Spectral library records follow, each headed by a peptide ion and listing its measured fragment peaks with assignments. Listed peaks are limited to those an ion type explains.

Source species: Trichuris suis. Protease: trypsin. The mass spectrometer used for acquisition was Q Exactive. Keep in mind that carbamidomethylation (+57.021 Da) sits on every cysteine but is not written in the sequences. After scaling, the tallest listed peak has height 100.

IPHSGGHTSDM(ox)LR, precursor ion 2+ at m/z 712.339
110.072 = 100 <imm(H)>
175.119 = 7 <y1>
183.149 = 4 <a2>
211.144 = 4 <b2>
225.098 = 10 <internal HS>
235.120 = 15 <internal PH>
330.192 = 4 <b3-H2O>
348.203 = 4 <b3>
371.240 = 6 <y3-CH4SO>
435.238 = 5 <b4>
506.743 = 4 <y10-CH4SO++>
538.740 = 5 <y10++>
575.276 = 15 <y11-CH4SO++>
598.270 = 7 <y11-H2O++>
607.274 = 17 <y11++>
623.801 = 12 <y12-CH4SO++>
646.795 = 4 <y12-H2O++>
655.798 = 15 <y12++>
868.424 = 3 <y8-CH4SO>
875.395 = 3 <y7>
925.452 = 9 <y9-CH4SO>
989.446 = 6 <b10>
1012.481 = 18 <y10-CH4SO>
1076.482 = 11 <y10>
1149.537 = 9 <y11-CH4SO>
1213.530 = 3 <y11>
Confidence: 99%

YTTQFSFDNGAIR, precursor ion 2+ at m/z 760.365
120.081 = 35 <imm(F)>
136.076 = 85 <imm(Y)>
175.120 = 37 <y1>
212.103 = 12 <internal TQ-H2O>
230.113 = 27 <internal TQ>
237.123 = 28 <a2>
247.108 = 25 <b2-H2O>
265.119 = 25 <b2>
348.157 = 19 <b3-H2O>
530.305 = 50 <y5>
645.334 = 24 <y6>
792.401 = 33 <y7>
879.433 = 97 <y8>
1026.502 = 100 <y9>
1137.533 = 13 <y10-NH3>
1154.561 = 20 <y10>
1255.607 = 27 <y11>
Confidence: 99%

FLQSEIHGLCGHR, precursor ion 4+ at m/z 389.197
110.072 = 38 <imm(H)>
112.087 = 4 <imm(R-NH3)>
120.081 = 100 <imm(F)>
158.092 = 5 <y1-NH3>
175.119 = 27 <y1>
195.088 = 5 <internal HG>
199.071 = 4 <internal SE-H2O>
217.082 = 5 <internal SE>
233.165 = 19 <a2>
251.150 = 4 <internal IH>
369.199 = 11 <y3>
418.700 = 21 <y7++>
421.256 = 4 <internal IHGL>
475.245 = 6 <y8++>
529.230 = 18 <y4>
583.279 = 4 <y10++>
642.313 = 4 <y5>
699.334 = 32 <y6>
836.396 = 10 <y7>
Confidence: 99%

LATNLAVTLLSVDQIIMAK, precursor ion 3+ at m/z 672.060
147.113 = 42 <y1>
157.133 = 30 <a2>
185.129 = 33 <b2>
187.144 = 24 <internal TL-CO>
215.139 = 25 <internal TL>
216.099 = 20 <internal TN>
218.150 = 48 <y2>
244.093 = 44 <internal DQ>
349.191 = 74 <y3>
357.178 = 42 <internal DQI>
400.218 = 32 <b4>
430.192 = 20 <internal SVDQ>
462.275 = 58 <y4>
470.258 = 23 <internal DQII>
513.305 = 24 <b5>
575.359 = 27 <y5>
584.341 = 31 <b6>
683.410 = 19 <b7>
703.420 = 27 <y6>
766.447 = 51 <b8-H2O>
784.461 = 21 <b8>
818.443 = 100 <y7>
917.517 = 36 <y8>
1004.544 = 96 <y9>
1117.626 = 28 <y10>
Confidence: 99%